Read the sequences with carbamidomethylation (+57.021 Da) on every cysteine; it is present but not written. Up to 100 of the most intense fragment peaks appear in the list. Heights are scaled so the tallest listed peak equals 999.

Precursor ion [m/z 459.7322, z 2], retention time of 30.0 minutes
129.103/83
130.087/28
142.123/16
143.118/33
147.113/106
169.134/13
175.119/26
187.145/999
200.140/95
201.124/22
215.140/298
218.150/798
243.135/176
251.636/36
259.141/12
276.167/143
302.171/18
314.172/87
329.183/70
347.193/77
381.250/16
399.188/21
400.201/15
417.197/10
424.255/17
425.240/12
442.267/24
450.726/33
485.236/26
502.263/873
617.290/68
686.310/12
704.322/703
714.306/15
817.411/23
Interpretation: TLSDPETR - 99%
Formula: C37H63N11O16
Calculated monoisotopic mass: 917.4454 Da
Precursor error: +4.8 ppm
Backbone bonds with an ion: 6 of 7
Organism: Homo sapiens
Neutral mass: 917.450 Da
Assigned peaks: 175.119 is y1 | 276.167 is y2 | 502.263 is y4 | 251.636 is y4^2 | 617.290 is y5 | 704.322 is y6 | 817.411 is y7 | 215.140 is b2 | 302.171 is b3 | 417.197 is b4 | 259.141 is y2-NH3 | 485.236 is y4-NH3 | 686.310 is y6-H2O | 400.201 is y7-H2O^2 | 399.188 is b4-H2O | 187.145 is a2 | 450.726 is precursor-H2O^2 | 201.124 is internal LS

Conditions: The sample is from Homo sapiens. Ions fragmented via HCD.